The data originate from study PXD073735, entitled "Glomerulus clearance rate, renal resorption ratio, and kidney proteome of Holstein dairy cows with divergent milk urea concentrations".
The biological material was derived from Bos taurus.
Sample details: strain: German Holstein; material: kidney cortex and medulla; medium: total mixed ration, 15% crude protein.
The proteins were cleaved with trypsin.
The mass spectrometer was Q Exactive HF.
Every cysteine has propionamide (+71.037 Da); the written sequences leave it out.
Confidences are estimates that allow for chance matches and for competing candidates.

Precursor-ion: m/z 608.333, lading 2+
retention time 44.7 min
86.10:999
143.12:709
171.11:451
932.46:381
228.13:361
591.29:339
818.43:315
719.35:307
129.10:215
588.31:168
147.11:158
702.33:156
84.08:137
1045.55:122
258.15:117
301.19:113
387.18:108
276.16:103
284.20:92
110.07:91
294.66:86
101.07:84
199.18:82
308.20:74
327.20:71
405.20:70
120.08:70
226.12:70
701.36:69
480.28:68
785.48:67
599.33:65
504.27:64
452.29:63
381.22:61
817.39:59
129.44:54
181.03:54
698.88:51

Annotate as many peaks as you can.
y_1 147.11 | y_2 276.16 | y_3 405.20 | y_4 504.27 | y_5 591.29 | y_6 719.35 | y_7 818.43 | y_8 932.46 | y_9 1045.55 | b_2 171.11 | b_3 284.20 | y_1-H2O 129.10 | y_2-H2O 258.15 | y_3-H2O 387.18 | y_6-NH3 702.33 | b_4-NH3 381.22 | b_5-NH3 480.28 | a_2 143.12 | p-H2O++ 599.33 | int LN 228.13 | int LNV 327.20 | immonium K-NH3 84.08 | immonium L/I 86.10 | immonium Q 101.07

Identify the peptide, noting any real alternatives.
GILNVQSVEEK (confidence 0.99)

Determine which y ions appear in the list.
y1, y2, y3, y4, y5, y6, y7, y8 and y9.

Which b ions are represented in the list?
b2 and b3.

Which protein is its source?
Small VCP/p97-interacting protein (SVIP, A0A3Q1NDL5), residues 40 to 50.